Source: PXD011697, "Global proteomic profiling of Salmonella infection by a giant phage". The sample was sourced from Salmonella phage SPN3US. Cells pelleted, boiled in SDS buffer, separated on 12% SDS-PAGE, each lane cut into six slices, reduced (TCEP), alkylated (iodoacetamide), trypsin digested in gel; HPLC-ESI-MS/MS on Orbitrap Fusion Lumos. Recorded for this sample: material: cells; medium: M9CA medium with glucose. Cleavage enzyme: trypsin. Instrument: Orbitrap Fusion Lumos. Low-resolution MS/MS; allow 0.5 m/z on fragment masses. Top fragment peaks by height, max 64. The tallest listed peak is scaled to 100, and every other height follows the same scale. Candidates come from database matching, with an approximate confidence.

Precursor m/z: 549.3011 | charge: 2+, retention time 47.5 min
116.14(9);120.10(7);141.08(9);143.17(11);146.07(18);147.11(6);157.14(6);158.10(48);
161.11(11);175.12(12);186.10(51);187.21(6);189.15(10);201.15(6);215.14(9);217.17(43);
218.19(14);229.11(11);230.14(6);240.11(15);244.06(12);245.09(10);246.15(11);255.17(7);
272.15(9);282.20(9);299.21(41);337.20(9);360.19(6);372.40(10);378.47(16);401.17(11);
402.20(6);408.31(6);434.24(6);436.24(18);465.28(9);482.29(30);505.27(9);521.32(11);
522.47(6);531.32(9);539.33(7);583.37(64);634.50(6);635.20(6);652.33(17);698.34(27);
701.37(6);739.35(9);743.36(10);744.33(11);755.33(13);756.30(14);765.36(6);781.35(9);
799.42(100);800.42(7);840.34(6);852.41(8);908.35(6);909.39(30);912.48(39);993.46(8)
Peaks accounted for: y1 = 175.12, y2 = 272.15, y4 = 482.29, y5 = 583.37, y6 = 698.34, y7 = 799.42, y8 = 912.48, b2 = 186.10, b3 = 299.21, y1-H2O = 157.14, y2-NH3 = 255.17, y4-NH3 = 465.28, b3-NH3 = 282.20, a2 = 158.10, y7 13C = 800.42
Peptide: NAITDTPLPR
Estimated probability: 0.99
Formula: C47H80N14O16
Calculated monoisotopic mass: 1096.5877 Da
Matched intensity: 47%
Bonds covered: 7 of 9
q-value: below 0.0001
Stretches of unproven order: N1-A2, P7-L8